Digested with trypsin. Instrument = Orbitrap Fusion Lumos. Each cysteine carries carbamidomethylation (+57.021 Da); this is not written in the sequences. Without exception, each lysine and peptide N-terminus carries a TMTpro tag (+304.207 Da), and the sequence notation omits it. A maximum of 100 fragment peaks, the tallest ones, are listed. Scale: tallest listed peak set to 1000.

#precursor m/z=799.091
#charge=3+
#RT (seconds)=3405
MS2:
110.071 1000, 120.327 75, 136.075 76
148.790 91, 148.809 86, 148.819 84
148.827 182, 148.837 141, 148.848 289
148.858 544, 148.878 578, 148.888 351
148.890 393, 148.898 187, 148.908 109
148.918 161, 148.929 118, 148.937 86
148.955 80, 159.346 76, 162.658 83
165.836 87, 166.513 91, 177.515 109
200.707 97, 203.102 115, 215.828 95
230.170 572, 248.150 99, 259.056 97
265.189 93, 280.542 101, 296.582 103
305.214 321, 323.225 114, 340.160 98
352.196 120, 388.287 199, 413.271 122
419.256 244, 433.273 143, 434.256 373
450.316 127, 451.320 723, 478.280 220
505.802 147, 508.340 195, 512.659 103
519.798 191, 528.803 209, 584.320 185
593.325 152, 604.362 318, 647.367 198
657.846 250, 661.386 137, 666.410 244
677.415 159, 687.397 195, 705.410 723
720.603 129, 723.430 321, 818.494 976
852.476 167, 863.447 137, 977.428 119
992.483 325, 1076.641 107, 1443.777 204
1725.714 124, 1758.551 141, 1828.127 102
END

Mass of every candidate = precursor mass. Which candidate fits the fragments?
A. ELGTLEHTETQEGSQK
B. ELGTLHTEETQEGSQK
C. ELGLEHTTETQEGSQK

The peptide is ELGTLHTEETQEGSQK (B).

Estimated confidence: 99%
Peak labels: immonium H = 110.071 | tag ion = 305.214 | int TLH = 352.196 | b1 = 434.256 | y1 = 451.320 | b6 2+ = 478.280 | b7-H2O 2+ = 519.798 | b7 2+ = 528.803 | b8-H2O 2+ = 584.320 | b8 2+ = 593.325 | b3 = 604.362 | b9 2+ = 657.846 | y3 = 666.410 | a4 = 677.415 | b4-H2O = 687.397 | b4 = 705.410 | y4 = 723.430 | b5 = 818.494 | y5 = 852.476